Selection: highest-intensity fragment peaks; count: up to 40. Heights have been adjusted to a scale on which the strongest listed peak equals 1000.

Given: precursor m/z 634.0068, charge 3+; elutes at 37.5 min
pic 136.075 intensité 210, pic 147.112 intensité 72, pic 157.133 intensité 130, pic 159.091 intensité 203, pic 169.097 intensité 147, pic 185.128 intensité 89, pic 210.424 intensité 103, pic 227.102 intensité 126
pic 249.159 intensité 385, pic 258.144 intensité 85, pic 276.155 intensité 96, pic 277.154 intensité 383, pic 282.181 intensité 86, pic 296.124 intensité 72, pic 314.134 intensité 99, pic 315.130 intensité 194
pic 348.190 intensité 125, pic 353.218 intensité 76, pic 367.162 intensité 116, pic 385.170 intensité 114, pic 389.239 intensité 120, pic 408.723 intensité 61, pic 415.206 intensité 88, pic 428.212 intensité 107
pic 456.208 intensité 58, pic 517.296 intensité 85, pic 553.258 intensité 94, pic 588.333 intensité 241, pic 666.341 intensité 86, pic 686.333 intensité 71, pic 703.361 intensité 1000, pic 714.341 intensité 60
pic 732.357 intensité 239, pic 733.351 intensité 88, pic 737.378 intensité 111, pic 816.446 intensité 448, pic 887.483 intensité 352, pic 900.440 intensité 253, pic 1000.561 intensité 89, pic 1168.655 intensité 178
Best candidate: LYAPESAPALALN[+0.9840]AQIEK, probability 99%
Molecular formula: C86H138N20O28
Precursor error: -0.2 ppm
Matched intensity: 87%
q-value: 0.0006
Neutral mass: 1898.999 Da
Annotation: 147.112: y1, 276.155: y2, 389.239: y3, 517.296: y4, 588.333: y5, 703.361: y6, 816.446: y7, 408.723: y7++, 887.483: y8, 1000.561: y9, 1168.655: y11, 277.154: b2, 348.190: b3, 732.357: b7, 900.440: b9, 258.144: y2-H2O, 686.333: y6-NH3, 714.341: b7-H2O, 249.159: a2, 157.133: AL-CO internal, 169.097: AP internal, 185.128: AL internal, 227.102: PE internal, 282.181: PAL internal, 296.124: PES-H2O internal, 314.134: PES internal, 315.130: N[+0.9840]AQ internal, 353.218: APAL internal, 385.170: APES internal, 428.212: LN[+0.9840]AQ internal, 553.258: PESAPA internal, 136.075: Imm-Y

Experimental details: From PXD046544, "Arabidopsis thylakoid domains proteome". Source species: Arabidopsis thaliana. Cleaved with trypsin. Spectra were acquired by HCD fragmentation; the instrument was Q Exactive.